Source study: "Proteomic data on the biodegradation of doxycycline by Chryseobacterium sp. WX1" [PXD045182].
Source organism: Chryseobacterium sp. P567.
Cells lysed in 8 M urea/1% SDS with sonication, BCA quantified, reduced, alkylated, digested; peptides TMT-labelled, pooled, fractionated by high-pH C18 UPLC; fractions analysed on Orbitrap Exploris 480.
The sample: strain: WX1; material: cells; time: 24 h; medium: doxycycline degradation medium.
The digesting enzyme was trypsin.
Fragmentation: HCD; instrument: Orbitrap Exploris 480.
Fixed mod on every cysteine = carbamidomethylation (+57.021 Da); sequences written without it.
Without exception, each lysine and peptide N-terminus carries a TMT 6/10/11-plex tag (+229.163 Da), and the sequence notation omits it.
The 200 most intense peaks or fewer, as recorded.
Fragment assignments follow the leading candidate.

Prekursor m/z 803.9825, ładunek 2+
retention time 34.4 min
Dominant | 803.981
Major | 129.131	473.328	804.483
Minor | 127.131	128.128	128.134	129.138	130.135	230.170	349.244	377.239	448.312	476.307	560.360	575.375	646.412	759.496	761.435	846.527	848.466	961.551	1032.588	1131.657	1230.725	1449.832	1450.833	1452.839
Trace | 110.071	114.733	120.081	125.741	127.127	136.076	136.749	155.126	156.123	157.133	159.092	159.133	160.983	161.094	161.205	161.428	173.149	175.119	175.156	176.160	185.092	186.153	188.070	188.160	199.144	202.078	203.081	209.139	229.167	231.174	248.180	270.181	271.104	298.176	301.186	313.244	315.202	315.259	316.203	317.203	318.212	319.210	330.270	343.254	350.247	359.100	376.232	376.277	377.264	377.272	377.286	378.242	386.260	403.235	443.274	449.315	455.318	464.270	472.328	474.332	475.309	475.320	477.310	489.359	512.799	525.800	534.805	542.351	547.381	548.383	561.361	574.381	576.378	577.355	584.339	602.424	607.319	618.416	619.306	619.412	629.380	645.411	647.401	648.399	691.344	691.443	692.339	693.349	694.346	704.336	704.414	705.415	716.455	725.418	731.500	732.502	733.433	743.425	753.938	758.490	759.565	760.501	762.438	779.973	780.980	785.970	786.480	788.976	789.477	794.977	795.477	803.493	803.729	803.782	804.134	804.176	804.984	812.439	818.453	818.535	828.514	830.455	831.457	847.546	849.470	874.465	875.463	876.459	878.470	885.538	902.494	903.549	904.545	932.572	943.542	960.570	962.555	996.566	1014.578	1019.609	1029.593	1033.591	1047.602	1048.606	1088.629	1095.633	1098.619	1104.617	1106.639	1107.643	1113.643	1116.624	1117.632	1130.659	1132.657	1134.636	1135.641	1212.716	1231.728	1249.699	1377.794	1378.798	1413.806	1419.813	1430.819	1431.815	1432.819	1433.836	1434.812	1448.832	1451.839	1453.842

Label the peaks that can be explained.
immonium F 120.081; reporter 127.127; reporter 127.131; reporter 128.128; reporter 128.134; reporter 129.131; reporter 129.138; reporter 130.135; SP internal 185.092; VV internal 199.144; whole tag 230.170; whole tag isotope 231.174; VVA internal 270.181; a1 349.244; a1 isotope 350.247; y1 376.277; b1 377.239; a2 448.312; a2 isotope 449.315; y2-H2O 455.318; y2 473.328; y2 isotope 474.332; b2 476.307; b2 isotope 477.310; y3-H2O 542.351; a3 547.381; a3 isotope 548.383; y3 560.360; y3 isotope 561.361; b3 575.375; b3 isotope 576.378; a4 618.416; y4-H2O 629.380; b4 646.412; y5 704.414; y5 isotope 705.415; a5 731.500; a5 isotope 732.502; y6-H2O 743.425; b5 759.496; b5 isotope 760.501; y6 761.435; y6 isotope 762.438; precursor-H2O(2+) 794.977; precursor-H2O(2+) isotope 795.477; precursor(2+) 803.981; precursor(2+) isotope 804.483; precursor(2+) 2nd isotope 804.984; a6 818.535; b6-H2O 828.514; y7-H2O 830.455; y7-H2O isotope 831.457; b6 846.527; y7 848.466; y7 isotope 849.470; b7-H2O 885.538; b7 903.549; b7 isotope 904.545; a8 932.572; y8-H2O 943.542; b8 960.570; y8 961.551; y8 isotope 962.555; y9-H2O 1014.578; a9 1019.609; b9-H2O 1029.593; y9 1032.588; y9 isotope 1033.591; b9 1047.602; b9 isotope 1048.606; a10 1106.639; a10 isotope 1107.643; y10-H2O 1113.643; b10-H2O 1116.624; b10-H2O isotope 1117.632; y10 1131.657; y10 isotope 1132.657; b10 1134.636; b10 isotope 1135.641; y11-H2O 1212.716; y11 1230.725; y11 isotope 1231.728

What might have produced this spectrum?
FVVALSGGSSPK
Probability correct: 0.99
Could also be: none

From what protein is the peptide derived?
6-phosphogluconolactonase (pgl, A0A411DHE2, Chryseobacterium indologenes), residues 34 to 45 (not unique: other genes encoding it, 1).